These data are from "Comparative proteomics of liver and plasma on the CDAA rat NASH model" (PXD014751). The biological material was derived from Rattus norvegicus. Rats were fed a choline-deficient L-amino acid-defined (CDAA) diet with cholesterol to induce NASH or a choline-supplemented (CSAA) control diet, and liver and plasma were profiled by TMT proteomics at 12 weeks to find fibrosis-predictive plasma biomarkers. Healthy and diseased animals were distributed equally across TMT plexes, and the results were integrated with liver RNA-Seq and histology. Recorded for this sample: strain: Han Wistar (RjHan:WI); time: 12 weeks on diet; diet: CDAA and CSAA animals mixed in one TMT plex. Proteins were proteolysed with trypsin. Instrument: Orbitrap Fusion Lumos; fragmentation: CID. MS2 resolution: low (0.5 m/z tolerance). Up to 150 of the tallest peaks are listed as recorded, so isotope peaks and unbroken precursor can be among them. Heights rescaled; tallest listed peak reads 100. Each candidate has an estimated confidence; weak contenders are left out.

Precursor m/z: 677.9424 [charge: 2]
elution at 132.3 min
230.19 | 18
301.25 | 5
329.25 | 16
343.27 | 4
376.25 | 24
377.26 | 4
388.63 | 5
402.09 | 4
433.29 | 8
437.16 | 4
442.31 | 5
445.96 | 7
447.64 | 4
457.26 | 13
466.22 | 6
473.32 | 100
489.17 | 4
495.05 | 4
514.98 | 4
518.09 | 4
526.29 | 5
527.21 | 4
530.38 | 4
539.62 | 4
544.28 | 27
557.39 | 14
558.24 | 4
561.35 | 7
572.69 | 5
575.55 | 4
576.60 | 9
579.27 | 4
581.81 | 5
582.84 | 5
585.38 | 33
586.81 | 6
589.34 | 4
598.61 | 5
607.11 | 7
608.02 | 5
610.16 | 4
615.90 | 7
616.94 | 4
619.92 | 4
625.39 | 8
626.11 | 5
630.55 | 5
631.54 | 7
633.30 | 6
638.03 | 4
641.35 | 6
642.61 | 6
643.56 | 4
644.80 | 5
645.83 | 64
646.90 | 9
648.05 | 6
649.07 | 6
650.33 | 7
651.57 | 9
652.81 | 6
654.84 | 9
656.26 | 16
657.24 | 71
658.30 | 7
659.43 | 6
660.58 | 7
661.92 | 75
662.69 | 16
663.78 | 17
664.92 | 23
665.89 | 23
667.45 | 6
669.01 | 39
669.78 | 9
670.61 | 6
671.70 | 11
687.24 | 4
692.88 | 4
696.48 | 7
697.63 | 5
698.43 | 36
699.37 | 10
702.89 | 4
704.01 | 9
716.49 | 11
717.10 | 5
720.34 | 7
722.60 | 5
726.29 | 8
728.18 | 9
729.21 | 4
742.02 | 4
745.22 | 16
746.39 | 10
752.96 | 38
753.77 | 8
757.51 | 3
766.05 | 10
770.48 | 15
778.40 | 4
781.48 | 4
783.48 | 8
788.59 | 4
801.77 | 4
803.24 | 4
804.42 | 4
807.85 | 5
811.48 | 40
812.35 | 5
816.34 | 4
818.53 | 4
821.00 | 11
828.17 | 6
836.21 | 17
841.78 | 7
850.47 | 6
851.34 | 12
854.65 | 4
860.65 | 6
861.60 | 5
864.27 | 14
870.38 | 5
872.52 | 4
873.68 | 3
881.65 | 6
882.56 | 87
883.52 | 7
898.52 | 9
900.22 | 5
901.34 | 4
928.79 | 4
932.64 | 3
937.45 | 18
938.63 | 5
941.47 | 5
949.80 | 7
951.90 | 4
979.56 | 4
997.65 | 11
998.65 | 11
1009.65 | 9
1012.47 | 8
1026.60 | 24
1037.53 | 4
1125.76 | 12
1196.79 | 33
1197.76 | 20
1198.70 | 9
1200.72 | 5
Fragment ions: 376.25 -> y1, 473.32 -> y2, 544.28 -> y3, 657.24 -> y4, 770.48 -> y5, 898.52 -> y6, 1026.60 -> y7, 329.25 -> b1, 457.26 -> b2, 585.38 -> b3, 698.43 -> b4, 811.48 -> b5, 882.56 -> b6, 979.56 -> b7, 526.29 -> y3-H2O, 1009.65 -> y7-NH3, 301.25 -> a1, 557.39 -> a3, 669.01 -> prec-H2O++, 377.26 -> y1 isotope, 658.30 -> y4 isotope, 699.37 -> b4 isotope, 812.35 -> b5 isotope, 883.52 -> b6 isotope
Top hit: (tmt)-VQQILAPK(tmt) - 99%
Chemical formula: C57[13C]8H113N13[15N]2O15 | Error: -3.5 ppm | Share of listed intensity explained: 36% | Bonds covered: 7 of 7 | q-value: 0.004 | Measured neutral mass: 1353.870 Da | Specificity: one end was not made by the enzyme | Stretches of unproven order: none